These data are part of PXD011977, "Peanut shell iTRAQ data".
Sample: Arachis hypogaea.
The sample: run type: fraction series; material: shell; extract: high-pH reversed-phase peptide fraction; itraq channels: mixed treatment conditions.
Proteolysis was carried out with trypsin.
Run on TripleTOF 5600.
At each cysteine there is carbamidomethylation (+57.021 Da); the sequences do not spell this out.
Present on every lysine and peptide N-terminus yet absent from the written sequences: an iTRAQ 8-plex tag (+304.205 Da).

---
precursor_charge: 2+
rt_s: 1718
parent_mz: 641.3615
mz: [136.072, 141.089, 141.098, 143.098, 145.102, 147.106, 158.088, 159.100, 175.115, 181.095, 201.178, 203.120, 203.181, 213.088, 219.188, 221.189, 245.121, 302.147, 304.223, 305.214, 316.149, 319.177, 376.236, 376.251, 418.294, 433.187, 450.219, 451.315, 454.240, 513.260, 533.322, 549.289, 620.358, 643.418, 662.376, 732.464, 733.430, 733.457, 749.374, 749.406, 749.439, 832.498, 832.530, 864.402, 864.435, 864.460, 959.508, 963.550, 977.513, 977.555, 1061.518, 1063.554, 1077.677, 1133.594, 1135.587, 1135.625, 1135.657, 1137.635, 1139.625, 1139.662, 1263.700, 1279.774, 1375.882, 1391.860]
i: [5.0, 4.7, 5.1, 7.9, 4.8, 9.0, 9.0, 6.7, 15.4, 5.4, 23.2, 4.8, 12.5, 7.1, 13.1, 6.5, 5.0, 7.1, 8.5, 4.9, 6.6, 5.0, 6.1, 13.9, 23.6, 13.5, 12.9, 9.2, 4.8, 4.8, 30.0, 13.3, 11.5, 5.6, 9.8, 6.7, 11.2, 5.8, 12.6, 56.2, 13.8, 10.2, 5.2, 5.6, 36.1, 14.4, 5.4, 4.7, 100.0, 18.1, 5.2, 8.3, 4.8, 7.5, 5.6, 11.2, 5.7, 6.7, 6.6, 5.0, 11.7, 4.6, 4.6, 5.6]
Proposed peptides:
  LDSLVMGSR, more likely than not
  LDSIVMGSR, less likely
Observed mass: 1280.708 Da
Interpreted peaks for the leading candidate:
319.177,y3
450.219,y4
549.289,y5
662.376,y6
749.406,y7
864.435,y8
418.294,b1
533.322,b2
620.358,b3
733.430,b4
832.498,b5
963.550,b6
245.121,y2-NH3
302.147,y3-NH3
433.187,y4-NH3
305.214,cleaved tag